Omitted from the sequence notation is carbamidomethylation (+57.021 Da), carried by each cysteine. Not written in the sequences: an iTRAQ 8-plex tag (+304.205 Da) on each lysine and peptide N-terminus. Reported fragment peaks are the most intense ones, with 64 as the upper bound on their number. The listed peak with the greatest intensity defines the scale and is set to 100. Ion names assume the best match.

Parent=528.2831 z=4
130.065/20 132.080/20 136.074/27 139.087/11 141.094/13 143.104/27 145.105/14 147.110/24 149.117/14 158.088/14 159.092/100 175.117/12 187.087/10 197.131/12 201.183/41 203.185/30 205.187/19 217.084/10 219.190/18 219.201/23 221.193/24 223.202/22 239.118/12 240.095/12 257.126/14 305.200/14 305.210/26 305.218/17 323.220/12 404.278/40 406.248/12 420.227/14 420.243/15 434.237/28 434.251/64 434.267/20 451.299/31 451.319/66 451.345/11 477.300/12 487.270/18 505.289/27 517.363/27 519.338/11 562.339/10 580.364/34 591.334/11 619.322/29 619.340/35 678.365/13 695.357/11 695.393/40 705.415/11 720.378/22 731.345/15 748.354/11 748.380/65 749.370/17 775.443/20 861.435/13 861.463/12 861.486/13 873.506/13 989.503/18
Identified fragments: y1 +K 451.32, y2 +E 580.36, b1 +E 434.25, b2 +A 505.29, b3 +N 619.34, b4 +E 748.38, b5 +L 861.46, b6 +Q 989.50, b4-NH3 731.35, a2 477.30, a3 591.33, imm W 159.09
Best candidate: EANELQQWINEK
Probability correct: 90%
PTMs: only the fixed ones
Elemental formula: C79[13C]14H148N24[15N]2O29
Calculated mass: 2109.1316 Da
Precursor error: -13.4 ppm
Matched intensity: 32%
Bonds covered: 8 of 11
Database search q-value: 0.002
Observed mass: 2109.103 Da
Order taken from the database: Q7-N10

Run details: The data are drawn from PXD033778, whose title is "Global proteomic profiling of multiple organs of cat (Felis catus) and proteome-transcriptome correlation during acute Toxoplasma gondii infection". Source species: Felis catus. Experimental condition: time: 7 days post-infection. Digestion was done with trypsin. The data come from TripleTOF 5600.